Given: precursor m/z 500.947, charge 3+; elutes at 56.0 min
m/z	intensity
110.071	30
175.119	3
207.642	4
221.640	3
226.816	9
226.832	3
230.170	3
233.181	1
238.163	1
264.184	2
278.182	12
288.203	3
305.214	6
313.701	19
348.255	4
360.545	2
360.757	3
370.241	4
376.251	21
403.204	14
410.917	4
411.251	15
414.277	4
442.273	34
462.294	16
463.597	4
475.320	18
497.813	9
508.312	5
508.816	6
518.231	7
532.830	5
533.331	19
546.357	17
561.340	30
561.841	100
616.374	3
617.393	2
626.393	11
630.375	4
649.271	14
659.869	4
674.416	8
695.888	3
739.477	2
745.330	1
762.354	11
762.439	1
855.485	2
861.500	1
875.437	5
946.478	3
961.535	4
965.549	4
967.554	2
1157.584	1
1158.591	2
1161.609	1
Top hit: [TMTpro]-HIAIIMDGNGR
How sure: near certain, 99%
Mods: a TMTpro tag on the N-terminus; Formula: C58[13C]7H110N18[15N]2O18S; Intensity explained: 35%; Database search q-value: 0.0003; Protein's organism: Bdellovibrio bacteriovorus; Neutral mass: 1499.819 Da; Stretches of unproven order: G8-G10
What each peak is: 110.071: H immonium, 175.119: y1, 221.640: b1^2, 278.182: b2^2, 305.214: intact tag, 313.701: b3^2, 370.241: b4^2, 403.204: y4, 414.277: a1, 442.273: b1, 518.231: y5, 626.393: b3, 649.271: y6, 739.477: b4, 745.330: y7-NH3, 762.354: y7, 875.437: y8, 946.478: y9

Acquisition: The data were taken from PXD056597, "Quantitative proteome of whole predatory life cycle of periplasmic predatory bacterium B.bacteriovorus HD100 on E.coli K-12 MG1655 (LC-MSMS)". The sample material stems from Bdellovibrio bacteriovorus HD100. Sample conditions: strain: HD100 and K-12 MG1655; material: cell pellet; genotype: wild type; medium: Ca/HEPES buffer. Protease for the digest: trypsin. Mass spectrometer used: Orbitrap Fusion Lumos.